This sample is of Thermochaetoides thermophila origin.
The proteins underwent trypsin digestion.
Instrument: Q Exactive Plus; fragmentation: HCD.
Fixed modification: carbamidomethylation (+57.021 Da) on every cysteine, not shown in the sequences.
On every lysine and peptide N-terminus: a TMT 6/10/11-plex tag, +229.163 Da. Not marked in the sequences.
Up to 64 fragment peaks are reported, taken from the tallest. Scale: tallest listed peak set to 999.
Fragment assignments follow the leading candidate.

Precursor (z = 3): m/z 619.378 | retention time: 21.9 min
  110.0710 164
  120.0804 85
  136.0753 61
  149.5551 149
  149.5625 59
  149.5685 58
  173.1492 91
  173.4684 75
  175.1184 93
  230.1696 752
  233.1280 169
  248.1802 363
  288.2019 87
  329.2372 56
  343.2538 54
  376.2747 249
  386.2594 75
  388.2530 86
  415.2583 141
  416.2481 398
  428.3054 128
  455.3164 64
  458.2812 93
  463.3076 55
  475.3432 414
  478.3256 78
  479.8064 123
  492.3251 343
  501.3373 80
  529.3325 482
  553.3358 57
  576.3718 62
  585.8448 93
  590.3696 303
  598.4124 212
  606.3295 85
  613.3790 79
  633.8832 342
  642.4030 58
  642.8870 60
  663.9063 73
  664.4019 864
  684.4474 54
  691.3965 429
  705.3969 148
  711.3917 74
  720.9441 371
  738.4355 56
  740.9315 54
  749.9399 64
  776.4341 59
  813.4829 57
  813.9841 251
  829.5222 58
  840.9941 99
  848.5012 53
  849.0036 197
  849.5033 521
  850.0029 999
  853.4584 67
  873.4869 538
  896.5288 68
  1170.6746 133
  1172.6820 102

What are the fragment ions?
664.40 → y_8^2
230.17 → tag ion
873.49 → y_6
529.33 → b_2
691.40 → b_8^2
475.34 → y_2
416.25 → b_1
720.94 → y_9^2
492.33 → b_4^2
633.88 → b_7^2
590.37 → y_3
376.27 → y_1
705.40 → y_4
388.25 → a_1
501.34 → a_2
613.38 → precursor-H2O^3
853.46 → internal PKPADD
455.32 → internal PK
576.37 → b_6^2
776.43 → y_5
738.44 → internal PKPAD
740.93 → b_9^2

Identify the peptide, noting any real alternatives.
* WLPKPADDVK, 0.99